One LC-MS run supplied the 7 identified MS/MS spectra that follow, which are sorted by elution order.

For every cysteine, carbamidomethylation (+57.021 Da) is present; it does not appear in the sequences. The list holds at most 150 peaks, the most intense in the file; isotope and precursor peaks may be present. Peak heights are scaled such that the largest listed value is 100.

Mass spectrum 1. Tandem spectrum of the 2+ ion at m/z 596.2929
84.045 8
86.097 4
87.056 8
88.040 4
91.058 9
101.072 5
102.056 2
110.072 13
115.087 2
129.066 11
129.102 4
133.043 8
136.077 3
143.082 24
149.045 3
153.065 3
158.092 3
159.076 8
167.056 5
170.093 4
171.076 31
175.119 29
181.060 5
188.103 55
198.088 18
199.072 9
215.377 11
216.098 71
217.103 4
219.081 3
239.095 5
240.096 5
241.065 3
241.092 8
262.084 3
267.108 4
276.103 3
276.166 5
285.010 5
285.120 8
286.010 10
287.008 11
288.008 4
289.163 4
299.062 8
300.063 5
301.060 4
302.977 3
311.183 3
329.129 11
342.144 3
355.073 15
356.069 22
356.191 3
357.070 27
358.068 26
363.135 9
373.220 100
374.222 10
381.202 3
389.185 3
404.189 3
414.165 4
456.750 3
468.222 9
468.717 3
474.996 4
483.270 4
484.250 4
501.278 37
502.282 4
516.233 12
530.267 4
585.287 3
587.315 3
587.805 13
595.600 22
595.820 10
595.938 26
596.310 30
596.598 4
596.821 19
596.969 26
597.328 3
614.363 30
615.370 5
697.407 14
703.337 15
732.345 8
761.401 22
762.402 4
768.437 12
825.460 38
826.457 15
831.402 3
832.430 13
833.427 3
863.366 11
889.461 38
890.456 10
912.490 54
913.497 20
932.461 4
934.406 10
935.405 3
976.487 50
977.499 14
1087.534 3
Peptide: NTSGAM[+15.9949]IQPTR (prob. 99%)
Assignments: Q-NH3 immonium at 84.045, L/I immonium at 86.097, a(1) at 87.056, Q immonium at 101.072, internal GA at 129.066, y(1)-NH3 at 158.092, y(1) at 175.119, a(2) at 188.103, b(2)-H2O at 198.088, b(2)-NH3 at 199.072, b(2) at 216.098, b(2) 13C at 217.103, internal AM[+15.9949] at 219.081, internal GAM[+15.9949] at 276.103, y(2) at 276.166, b(3)-H2O at 285.120, b(4)-H2O at 342.144, y(3)-NH3 at 356.191, internal SGAM[+15.9949] at 363.135, y(3) at 373.220, y(3) 13C at 374.222, y(6)++ at 381.202, internal M[+15.9949]IQ at 389.185, b(5)-NH3 at 414.165, y(4)-H2O at 483.270, y(4)-NH3 at 484.250, y(4) at 501.278, y(4) 13C at 502.282, y(10)-H2O++ at 530.267, y(5) at 614.363, y(5) 13C at 615.370, y(6) at 761.401, y(6) 13C at 762.402, y(7)-CH4SO at 768.437, y(8)-CH4SO at 825.460, y(8)-CH4SO 13C at 826.457, y(7) at 832.430, y(7) 13C at 833.427, y(8) at 889.461, y(9)-CH4SO at 912.490, y(9)-CH4SO 13C at 913.497, y(9) at 976.487, y(9) 13C at 977.499

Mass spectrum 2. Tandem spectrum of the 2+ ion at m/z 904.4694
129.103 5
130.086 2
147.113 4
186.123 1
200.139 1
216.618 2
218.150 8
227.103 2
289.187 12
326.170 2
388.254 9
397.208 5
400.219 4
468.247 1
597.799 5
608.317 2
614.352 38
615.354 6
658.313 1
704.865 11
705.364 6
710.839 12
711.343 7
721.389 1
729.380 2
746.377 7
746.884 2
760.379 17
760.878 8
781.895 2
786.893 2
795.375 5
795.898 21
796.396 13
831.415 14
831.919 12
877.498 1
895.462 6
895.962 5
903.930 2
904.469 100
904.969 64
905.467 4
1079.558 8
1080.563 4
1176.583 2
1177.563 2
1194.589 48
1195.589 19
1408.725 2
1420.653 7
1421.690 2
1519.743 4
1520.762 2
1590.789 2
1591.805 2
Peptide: GKVDHALRSDDPEVAAK (prob. 99%)
Assignments: y(1)-H2O at 129.103, y(1)-NH3 at 130.086, y(1) at 147.113, b(2) at 186.123, y(2)-H2O at 200.139, y(2) at 218.150, internal PE at 227.103, y(3) at 289.187, internal PEV at 326.170, y(4) at 388.254, internal PEVA at 397.208, b(4) at 400.219, internal PEVAA at 468.247, b(11)++ at 597.799, b(6) at 608.317, y(6) at 614.352, y(6) 13C at 615.354, y(13)++ at 704.865, y(13)++ 13C at 705.364, b(13)++ at 710.839, b(13)++ 13C at 711.343, y(7) at 729.380, b(14)++ at 760.379, b(14)++ 13C at 760.878, b(15)-H2O++ at 786.893, b(15)++ at 795.898, b(15)++ 13C at 796.396, b(16)++ at 831.415, b(16)++ 13C at 831.919, b(8) at 877.498, parent-H2O++ at 895.462, parent-H2O++ 13C at 895.962, parent++ at 904.469, parent++ 13C at 904.969, parent++ 13C2 at 905.467, b(10) at 1079.558, b(10) 13C at 1080.563, b(11)-H2O at 1176.583, b(11)-NH3 at 1177.563, b(11) at 1194.589, b(11) 13C at 1195.589, y(13) at 1408.725, b(14) at 1519.743, b(15) at 1590.789, b(15) 13C at 1591.805

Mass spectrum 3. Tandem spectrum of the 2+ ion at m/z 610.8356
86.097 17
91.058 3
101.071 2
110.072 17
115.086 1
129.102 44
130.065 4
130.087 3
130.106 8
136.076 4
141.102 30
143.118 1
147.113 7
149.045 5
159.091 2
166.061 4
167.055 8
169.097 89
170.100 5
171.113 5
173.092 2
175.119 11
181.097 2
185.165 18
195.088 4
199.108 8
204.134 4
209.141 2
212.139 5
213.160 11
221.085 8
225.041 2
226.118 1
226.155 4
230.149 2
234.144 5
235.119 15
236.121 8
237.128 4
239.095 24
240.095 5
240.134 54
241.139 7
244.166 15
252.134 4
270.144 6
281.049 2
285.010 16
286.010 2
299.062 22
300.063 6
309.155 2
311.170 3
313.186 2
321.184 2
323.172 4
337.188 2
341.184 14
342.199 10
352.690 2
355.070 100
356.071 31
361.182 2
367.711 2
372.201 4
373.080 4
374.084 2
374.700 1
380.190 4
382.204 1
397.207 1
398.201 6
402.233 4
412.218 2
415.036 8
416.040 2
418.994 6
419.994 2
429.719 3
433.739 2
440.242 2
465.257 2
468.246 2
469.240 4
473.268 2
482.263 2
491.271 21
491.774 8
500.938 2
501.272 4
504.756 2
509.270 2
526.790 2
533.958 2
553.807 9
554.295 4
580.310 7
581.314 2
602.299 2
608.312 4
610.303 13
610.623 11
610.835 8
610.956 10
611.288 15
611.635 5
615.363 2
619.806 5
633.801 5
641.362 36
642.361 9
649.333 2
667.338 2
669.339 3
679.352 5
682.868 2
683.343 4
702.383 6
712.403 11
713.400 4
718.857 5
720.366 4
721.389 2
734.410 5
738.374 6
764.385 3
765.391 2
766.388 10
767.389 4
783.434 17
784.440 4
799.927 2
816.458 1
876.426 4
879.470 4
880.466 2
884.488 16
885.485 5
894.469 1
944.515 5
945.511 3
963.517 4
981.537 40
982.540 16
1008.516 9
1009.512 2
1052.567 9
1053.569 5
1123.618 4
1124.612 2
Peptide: PAAPTAAPAASAPK (prob. 90%)
Assignments: y(1)-H2O at 129.102, y(1)-NH3 at 130.087, y(1)-H2O 13C at 130.106, a(2) at 141.102, y(1) at 147.113, b(2) at 169.097, b(2) 13C at 170.100, a(3) at 212.139, y(2)-H2O at 226.155, b(3) at 240.134, b(3) 13C at 241.139, y(2) at 244.166, internal APT-H2O at 252.134, internal APT at 270.144, internal AAPA at 311.170, y(7)++ at 321.184, b(4) at 337.188, internal AAPT at 341.184, internal PAASA at 398.201, y(4) at 402.233, y(10)-H2O++ at 433.739, y(5) at 473.268, y(11)-H2O++ at 482.263, y(11)++ at 491.271, y(11)++ 13C at 491.774, b(6) at 509.270, y(12)++ at 526.790, b(7) at 580.310, b(7) 13C at 581.314, parent++ at 610.835, y(7) at 641.362, y(7) 13C at 642.361, y(8) at 712.403, y(8) 13C at 713.400, y(9) at 783.434, y(9) 13C at 784.440, y(10) at 884.488, y(10) 13C at 885.485, y(11)-H2O at 963.517, y(11) at 981.537, y(11) 13C at 982.540, y(12) at 1052.567, y(12) 13C at 1053.569, y(13) at 1123.618, y(13) 13C at 1124.612

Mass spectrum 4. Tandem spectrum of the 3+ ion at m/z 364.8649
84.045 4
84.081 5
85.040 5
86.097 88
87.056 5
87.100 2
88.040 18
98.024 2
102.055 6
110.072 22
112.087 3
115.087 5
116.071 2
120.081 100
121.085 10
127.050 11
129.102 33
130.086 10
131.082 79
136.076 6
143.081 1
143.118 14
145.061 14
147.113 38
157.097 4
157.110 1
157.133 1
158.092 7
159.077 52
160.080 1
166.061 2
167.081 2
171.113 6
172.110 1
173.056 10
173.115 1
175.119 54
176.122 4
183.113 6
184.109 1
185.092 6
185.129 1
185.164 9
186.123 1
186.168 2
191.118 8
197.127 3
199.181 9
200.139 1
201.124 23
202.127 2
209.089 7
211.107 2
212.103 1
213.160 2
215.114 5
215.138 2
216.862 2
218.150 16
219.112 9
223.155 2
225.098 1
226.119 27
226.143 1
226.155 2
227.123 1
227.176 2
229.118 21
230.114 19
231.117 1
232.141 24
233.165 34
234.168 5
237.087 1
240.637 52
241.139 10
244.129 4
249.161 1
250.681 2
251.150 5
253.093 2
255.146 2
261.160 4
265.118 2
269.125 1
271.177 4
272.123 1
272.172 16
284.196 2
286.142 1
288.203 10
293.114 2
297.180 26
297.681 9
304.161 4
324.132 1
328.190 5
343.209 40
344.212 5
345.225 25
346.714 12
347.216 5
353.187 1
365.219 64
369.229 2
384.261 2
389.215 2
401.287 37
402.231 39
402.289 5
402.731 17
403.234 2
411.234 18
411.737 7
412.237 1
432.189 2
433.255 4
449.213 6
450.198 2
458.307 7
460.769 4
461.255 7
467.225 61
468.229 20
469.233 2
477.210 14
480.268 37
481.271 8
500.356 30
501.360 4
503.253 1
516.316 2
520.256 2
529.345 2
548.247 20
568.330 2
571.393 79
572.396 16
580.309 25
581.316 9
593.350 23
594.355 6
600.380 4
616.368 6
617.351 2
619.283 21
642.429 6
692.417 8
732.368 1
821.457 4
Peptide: DGVEVLHAPR (prob. 99%)
Assignments: E-H2O immonium at 84.045, L/I immonium at 86.097, L/I immonium 13C at 87.100, a(1) at 88.040, E immonium at 102.055, H immonium at 110.072, R-NH3 immonium at 112.087, a(2) at 145.061, y(1)-H2O at 157.110, y(1)-NH3 at 158.092, y(3)++ at 172.110, b(2) at 173.056, y(1) at 175.119, y(1) 13C at 176.122, y(4)++ at 240.637, y(4)++ 13C at 241.139, a(3) at 244.129, y(2)-NH3 at 255.146, b(3) at 272.123, y(2) at 272.172, internal GVE at 286.142, y(5)++ at 297.180, y(5)++ 13C at 297.681, y(3) at 343.209, y(3) 13C at 344.212, y(6)++ at 346.714, y(6)++ 13C at 347.216, y(7)-H2O++ at 402.231, y(7)-H2O++ 13C at 402.731, y(7)-H2O++ 13C2 at 403.234, y(7)++ at 411.234, y(7)++ 13C at 411.737, y(7)++ 13C2 at 412.237, y(8)++ at 460.769, y(4) at 480.268, y(4) 13C at 481.271, y(5) at 593.350, y(5) 13C at 594.355, y(6) at 692.417, b(7)-H2O at 732.368, y(7) at 821.457

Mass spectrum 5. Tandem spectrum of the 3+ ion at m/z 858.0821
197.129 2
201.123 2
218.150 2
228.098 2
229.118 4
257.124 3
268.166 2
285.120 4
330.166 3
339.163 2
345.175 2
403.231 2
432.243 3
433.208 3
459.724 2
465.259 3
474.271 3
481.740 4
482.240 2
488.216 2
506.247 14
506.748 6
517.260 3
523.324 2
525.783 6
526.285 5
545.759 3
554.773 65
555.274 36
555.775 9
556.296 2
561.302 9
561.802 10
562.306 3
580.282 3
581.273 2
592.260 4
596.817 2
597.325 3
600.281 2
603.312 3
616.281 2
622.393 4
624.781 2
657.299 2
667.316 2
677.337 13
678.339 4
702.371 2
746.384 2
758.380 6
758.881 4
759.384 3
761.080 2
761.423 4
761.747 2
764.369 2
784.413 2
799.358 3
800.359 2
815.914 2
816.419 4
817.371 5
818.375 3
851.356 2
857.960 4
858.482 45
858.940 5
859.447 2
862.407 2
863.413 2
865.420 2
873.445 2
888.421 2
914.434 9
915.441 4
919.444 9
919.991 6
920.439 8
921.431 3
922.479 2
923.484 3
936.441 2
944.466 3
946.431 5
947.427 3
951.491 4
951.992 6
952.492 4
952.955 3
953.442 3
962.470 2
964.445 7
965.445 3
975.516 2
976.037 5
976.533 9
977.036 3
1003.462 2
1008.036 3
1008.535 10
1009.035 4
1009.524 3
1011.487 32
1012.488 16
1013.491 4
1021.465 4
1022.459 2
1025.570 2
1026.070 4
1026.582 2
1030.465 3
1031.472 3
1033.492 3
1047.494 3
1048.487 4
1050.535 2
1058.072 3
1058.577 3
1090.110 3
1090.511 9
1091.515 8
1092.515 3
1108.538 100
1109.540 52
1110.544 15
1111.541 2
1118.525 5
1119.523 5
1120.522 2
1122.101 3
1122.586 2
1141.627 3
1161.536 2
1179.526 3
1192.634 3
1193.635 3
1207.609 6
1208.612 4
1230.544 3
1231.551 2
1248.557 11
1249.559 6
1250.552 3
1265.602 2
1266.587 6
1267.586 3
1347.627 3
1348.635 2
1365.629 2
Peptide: IDTFDGPAFGSASVVPPGGRPDSPTAG (prob. 99%)
Assignments: internal VP at 197.129, a(2) at 201.123, b(2) at 229.118, b(3) at 330.166, y(4) at 345.175, internal PPGGR at 465.259, y(11)++ at 506.247, y(11)++ 13C at 506.748, y(12)++ at 554.773, y(12)++ 13C at 555.274, y(12)++ 13C2 at 555.775, internal PPGGRP at 562.306, internal PGGRPD at 580.282, b(5) at 592.260, b(8)-H2O at 799.358, b(8)-H2O 13C at 800.359, b(8) at 817.371, b(8) 13C at 818.375, y(10) at 914.434, y(10) 13C at 915.441, a(9) at 936.441, b(9)-H2O at 946.431, b(9)-H2O 13C at 947.427, b(9) at 964.445, b(9) 13C at 965.445, b(10)-H2O at 1003.462, y(11) at 1011.487, y(11) 13C at 1012.488, y(11) 13C2 at 1013.491, b(10) at 1021.465, b(10) 13C at 1022.459, y(12) at 1108.538, y(12) 13C at 1109.540, y(12) 13C2 at 1110.544, y(12) 13C3 at 1111.541, b(12) at 1179.526, y(13) at 1207.609, y(13) 13C at 1208.612, b(13)-H2O at 1248.557, b(13)-H2O 13C at 1249.559, b(13)-H2O 13C2 at 1250.552, b(14)-H2O at 1347.627, b(14)-H2O 13C at 1348.635, b(14) at 1365.629

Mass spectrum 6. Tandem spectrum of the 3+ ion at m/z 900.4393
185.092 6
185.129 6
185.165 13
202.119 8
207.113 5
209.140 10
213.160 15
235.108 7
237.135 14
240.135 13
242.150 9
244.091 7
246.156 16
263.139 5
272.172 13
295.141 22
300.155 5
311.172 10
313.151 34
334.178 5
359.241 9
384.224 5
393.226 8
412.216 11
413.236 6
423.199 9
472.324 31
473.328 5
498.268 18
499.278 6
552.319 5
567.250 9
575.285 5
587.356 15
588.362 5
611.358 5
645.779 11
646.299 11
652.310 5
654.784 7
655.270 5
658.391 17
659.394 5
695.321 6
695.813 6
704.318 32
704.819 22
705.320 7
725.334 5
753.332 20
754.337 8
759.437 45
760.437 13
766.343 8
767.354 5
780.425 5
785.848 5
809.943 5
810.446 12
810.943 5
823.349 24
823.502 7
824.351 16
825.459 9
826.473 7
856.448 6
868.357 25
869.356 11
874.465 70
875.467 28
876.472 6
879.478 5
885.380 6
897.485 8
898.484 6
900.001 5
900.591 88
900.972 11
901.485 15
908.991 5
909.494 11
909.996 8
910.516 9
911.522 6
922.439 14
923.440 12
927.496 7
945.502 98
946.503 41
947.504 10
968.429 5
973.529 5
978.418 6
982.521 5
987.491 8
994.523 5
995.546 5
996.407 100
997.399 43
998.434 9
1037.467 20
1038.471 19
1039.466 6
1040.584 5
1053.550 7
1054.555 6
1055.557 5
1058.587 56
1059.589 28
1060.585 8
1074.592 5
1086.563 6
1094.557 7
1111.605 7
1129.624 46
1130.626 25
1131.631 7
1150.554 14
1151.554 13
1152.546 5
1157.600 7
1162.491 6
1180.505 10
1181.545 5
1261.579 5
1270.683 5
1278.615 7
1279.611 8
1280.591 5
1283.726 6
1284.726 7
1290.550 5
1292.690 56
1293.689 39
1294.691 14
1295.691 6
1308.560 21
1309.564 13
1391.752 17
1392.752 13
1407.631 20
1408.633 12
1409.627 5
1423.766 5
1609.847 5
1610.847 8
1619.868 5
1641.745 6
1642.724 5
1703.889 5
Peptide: HVADSGWDQPSQVYALADTADLLAR (prob. 99%)
Assignments: internal PS at 185.092, internal AL at 185.129, internal YA-CO at 207.113, a(2) at 209.140, internal YA at 235.108, b(2) at 237.135, internal DQ at 244.091, y(2) at 246.156, internal VY at 263.139, internal QPS-H2O at 295.141, internal LAD at 300.155, internal QPS at 313.151, internal VYA at 334.178, y(3) at 359.241, b(4) at 423.199, y(4) at 472.324, y(4) 13C at 473.328, b(6) at 567.250, internal PSQVY at 575.285, y(5) at 587.356, y(5) 13C at 588.362, b(12)-H2O++ at 645.779, b(12)++ at 654.784, y(6) at 658.391, y(6) 13C at 659.394, b(13)-NH3++ at 695.813, b(13)++ at 704.318, b(13)++ 13C at 704.819, b(13)++ 13C2 at 705.320, a(7) at 725.334, b(7) at 753.332, b(7) 13C at 754.337, y(7) at 759.437, y(7) 13C at 760.437, b(14)++ at 785.848, y(8)-H2O at 856.448, b(8) at 868.357, b(8) 13C at 869.356, y(8) at 874.465, y(8) 13C at 875.467, y(8) 13C2 at 876.472, y(9)-H2O at 927.496, y(9) at 945.502, y(9) 13C at 946.503, y(9) 13C2 at 947.504, b(9)-H2O at 978.418, y(10)-H2O at 1040.584, y(10) at 1058.587, y(10) 13C at 1059.589, y(10) 13C2 at 1060.585, y(11)-H2O at 1111.605, y(11) at 1129.624, y(11) 13C at 1130.626, y(11) 13C2 at 1131.631, b(11)-H2O at 1162.491, b(11) at 1180.505, b(12)-H2O at 1290.550, y(12) at 1292.690, y(12) 13C at 1293.689, y(12) 13C2 at 1294.691, y(12) 13C3 at 1295.691, b(12) at 1308.560, b(12) 13C at 1309.564, y(13) at 1391.752, y(13) 13C at 1392.752, b(13) at 1407.631, b(13) 13C at 1408.633, b(13) 13C2 at 1409.627, b(15) at 1641.745, y(16) at 1703.889
Probably mixed in: DDLGSFQNDNVQVLAVSVDSPFAHK, charge 3, m/z 901.44; its peaks: y(9) at 987.491, y(10) at 1086.563, y(11) at 1157.600, y(12) at 1270.683

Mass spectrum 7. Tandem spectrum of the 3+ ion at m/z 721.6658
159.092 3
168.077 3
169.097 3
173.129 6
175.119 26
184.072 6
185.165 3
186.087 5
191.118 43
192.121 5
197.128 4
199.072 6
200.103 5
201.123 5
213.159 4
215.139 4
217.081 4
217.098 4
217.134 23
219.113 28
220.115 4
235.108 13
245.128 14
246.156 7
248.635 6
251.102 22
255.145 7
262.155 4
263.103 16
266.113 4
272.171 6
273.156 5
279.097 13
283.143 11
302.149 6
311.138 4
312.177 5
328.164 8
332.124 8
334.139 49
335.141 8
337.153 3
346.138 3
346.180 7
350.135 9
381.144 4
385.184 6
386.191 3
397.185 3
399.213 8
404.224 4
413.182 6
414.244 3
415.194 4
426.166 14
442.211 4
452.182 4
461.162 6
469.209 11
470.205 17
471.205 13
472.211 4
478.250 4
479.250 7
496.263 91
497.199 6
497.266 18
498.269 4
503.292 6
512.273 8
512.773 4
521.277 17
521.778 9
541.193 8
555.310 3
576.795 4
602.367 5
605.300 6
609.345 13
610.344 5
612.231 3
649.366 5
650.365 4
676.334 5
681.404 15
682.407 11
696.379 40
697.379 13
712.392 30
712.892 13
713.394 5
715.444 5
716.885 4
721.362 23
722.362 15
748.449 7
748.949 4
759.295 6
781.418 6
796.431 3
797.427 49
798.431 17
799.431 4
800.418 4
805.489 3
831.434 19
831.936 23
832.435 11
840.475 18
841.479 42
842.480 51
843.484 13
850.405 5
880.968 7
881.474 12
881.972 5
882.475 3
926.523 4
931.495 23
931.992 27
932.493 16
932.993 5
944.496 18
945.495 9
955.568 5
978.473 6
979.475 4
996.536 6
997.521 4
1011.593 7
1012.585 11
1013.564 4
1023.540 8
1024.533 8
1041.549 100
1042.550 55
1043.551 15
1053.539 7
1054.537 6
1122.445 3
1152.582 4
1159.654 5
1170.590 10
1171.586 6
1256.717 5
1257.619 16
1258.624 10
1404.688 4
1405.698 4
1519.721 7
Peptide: FADYFDFSEPFTSLPSHR (prob. 99%)
Assignments: internal SL-CO at 173.129, y(1) at 175.119, a(2) at 191.118, a(2) 13C at 192.121, internal SE-H2O at 199.072, internal SL at 201.123, internal SE at 217.081, internal FS-H2O at 217.098, internal PF-CO at 217.134, b(2) at 219.113, b(2) 13C at 220.115, internal FS at 235.108, internal PF at 245.128, y(4)++ at 248.635, internal DY-CO at 251.102, internal FD at 263.103, internal DY at 279.097, internal YF-CO at 283.143, internal YF at 311.138, y(2) at 312.177, b(3) at 334.139, b(3) 13C at 335.141, internal ADY at 350.135, y(3) at 399.213, internal DYF at 426.166, a(4) at 469.209, y(4)-H2O at 478.250, y(4) at 496.263, b(4) at 497.199, y(4) 13C at 497.266, y(4) 13C2 at 498.269, y(9)-H2O++ at 512.273, y(9)-H2O++ 13C at 512.773, y(9)++ at 521.277, y(9)++ 13C at 521.778, internal DYFD at 541.193, y(10)-H2O++ at 576.795, y(5) at 609.345, y(5) 13C at 610.344, y(6) at 696.379, y(6) 13C at 697.379, b(6) at 759.295, y(7) at 797.427, y(7) 13C at 798.431, y(7) 13C2 at 799.431, y(8) at 944.496, y(8) 13C at 945.495, y(9)-H2O at 1023.540, y(9) at 1041.549, y(9) 13C at 1042.550, y(9) 13C2 at 1043.551, b(9) at 1122.445, y(10)-H2O at 1152.582, y(10) at 1170.590, y(10) 13C at 1171.586, y(11) at 1257.619, y(11) 13C at 1258.624, y(12) at 1404.688, y(12) 13C at 1405.698, y(13) at 1519.721
Probably mixed in: AHLVDLFQALGDAEPAVAPAR, charge 3, m/z 721.05; its peaks: y(2) at 246.156, y(4) at 414.244, b(6) at 649.366, y(7) at 681.404, b(7) at 796.431, y(11) at 1053.539

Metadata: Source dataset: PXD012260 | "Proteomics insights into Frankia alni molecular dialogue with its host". Source organism: Frankia alni ACN14a. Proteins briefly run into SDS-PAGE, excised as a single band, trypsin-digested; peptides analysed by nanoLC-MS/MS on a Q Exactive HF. The sample: strain: ACN14a. Protein digestion was performed with trypsin.